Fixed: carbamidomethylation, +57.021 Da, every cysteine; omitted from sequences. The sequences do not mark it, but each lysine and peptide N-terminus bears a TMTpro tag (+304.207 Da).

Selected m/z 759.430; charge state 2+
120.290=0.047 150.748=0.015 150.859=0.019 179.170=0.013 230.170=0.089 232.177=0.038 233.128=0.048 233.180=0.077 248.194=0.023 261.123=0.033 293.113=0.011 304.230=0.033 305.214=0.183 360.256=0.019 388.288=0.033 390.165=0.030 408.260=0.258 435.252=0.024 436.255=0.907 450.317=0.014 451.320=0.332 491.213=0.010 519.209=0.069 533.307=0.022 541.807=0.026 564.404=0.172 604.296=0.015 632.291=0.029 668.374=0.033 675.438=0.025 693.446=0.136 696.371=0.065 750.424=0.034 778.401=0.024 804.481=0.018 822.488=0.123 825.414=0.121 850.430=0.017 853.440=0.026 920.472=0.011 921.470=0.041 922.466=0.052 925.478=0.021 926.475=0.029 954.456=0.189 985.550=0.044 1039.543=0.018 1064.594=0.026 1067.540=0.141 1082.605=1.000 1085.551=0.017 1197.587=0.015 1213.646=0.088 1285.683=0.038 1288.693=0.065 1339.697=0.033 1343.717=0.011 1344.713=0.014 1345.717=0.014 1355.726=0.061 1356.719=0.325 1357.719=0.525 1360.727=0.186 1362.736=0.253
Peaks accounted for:
451.320 → y1
564.404 → y2
693.446 → y3
822.488 → y4
985.550 → y5
1082.605 → y6
541.807 → y6 2+
436.255 → b1
533.307 → b2
696.371 → b3
825.414 → b4
954.456 → b5
1067.540 → b6
675.438 → y3-H2O
804.481 → y4-H2O
1064.594 → y6-H2O
408.260 → a1
668.374 → a3
1039.543 → a6
750.424 → p-H2O 2+
233.128 → int. PY-CO
261.123 → int. PY
293.113 → int. YE
390.165 → int. PYE
519.209 → int. PYEE
632.291 → int. PYEEI
305.214 → intact tag
Proposed sequence: MPYEEIK
Est. probability: 99%
Chemical formula: C57[13C]14H114N10[15N]4O19S; Theoretical neutral mass: 1516.8456 Da; Matched intensity: 64%; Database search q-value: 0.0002; Protein: Protein diaphanous homolog 2 (Diaph2, O70566); Position in protein: 723-729; Species: Mus musculus; Order taken from the database: none

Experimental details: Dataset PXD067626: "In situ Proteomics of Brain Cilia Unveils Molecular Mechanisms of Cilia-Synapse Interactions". Sample species: Mus musculus. Sample conditions: extract: streptavidin-enriched biotinylated proteins; fraction: fraction 5. Cleaved with trypsin. Ions fragmented via HCD.